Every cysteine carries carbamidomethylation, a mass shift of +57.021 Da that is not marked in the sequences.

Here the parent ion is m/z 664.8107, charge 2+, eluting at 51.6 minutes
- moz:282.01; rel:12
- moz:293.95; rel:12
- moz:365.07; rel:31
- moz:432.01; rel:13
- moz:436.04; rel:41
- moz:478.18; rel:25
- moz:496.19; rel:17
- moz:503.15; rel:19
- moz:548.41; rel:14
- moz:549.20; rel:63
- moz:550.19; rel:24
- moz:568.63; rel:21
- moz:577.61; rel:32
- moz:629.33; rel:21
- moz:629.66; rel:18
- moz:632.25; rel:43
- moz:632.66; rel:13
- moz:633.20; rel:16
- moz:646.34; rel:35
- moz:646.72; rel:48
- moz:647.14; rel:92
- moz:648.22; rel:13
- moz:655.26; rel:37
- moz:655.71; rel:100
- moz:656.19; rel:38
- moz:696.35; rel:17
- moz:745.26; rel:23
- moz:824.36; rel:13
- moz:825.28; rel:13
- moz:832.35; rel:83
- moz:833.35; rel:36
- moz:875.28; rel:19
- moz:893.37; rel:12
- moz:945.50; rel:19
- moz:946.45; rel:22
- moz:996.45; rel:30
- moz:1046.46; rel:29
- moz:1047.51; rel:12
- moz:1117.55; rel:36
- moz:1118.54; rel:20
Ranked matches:
  SSGTGDQFLAAM(ox)K (99%)
PTMs: oxidation on M12; Molecular formula: C55H89N15O21S; Calculated monoisotopic mass: 1327.6078 Da; Precursor error: -0.7 ppm; Cleavages seen: 8 of 12; Precursor neutral mass: 1327.607 Da; Order not shown by the fragments: G3-T4, G5-D6, M12-K13
Peak annotations:
  655.71 p-H2O²⁺
  549.20 y_5
  436.04 y_4
  577.61 y_11²⁺
  365.07 y_3
  996.45 y_9
  550.19 y_5 13C
  946.45 b_10-H2O
  875.28 b_9-H2O
  696.35 y_6
  824.36 y_7
  893.37 b_9
  293.95 y_2

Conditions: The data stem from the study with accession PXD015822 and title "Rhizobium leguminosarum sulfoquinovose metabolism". In terms of species, the sample is from Rhizobium cf. leguminosarum. Protein cleavage by trypsin. Instrument and fragmentation method: LTQ Orbitrap Elite, CID. Fragment m/z values are accurate only to about 0.5.